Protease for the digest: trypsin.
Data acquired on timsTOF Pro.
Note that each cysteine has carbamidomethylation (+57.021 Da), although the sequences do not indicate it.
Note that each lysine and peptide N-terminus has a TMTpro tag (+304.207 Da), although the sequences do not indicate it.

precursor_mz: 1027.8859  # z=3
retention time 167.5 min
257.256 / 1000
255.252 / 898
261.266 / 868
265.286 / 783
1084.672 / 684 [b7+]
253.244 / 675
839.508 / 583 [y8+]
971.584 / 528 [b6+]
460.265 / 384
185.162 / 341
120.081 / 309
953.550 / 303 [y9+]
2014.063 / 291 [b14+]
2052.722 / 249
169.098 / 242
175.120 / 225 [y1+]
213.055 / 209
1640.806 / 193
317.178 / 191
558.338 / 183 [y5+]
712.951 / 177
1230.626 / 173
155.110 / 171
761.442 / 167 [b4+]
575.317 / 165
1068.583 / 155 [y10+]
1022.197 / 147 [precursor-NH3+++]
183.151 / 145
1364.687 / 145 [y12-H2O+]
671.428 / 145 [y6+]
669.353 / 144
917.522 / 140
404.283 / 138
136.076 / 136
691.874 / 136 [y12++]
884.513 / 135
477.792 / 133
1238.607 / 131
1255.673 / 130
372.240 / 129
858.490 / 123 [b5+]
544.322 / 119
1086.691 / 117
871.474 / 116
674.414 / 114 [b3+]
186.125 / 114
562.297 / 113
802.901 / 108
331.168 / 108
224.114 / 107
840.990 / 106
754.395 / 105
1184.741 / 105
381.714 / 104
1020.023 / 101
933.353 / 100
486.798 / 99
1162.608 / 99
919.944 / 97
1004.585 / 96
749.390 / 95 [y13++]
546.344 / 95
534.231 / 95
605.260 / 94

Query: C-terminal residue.
Arginine, written R.

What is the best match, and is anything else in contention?
QLQSPLIVQLCDQWDNPALVANVR
Confidence in the match: confident
Lower-ranked matches: none found

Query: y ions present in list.
y1, y5, y6, y8, y9, y10, y12 and y13.

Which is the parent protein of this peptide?
EMILIN-2 (I79_019976, G3I8U4), residues 888 to 911; it is shared, with other genes numbering 3.

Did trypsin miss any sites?
None.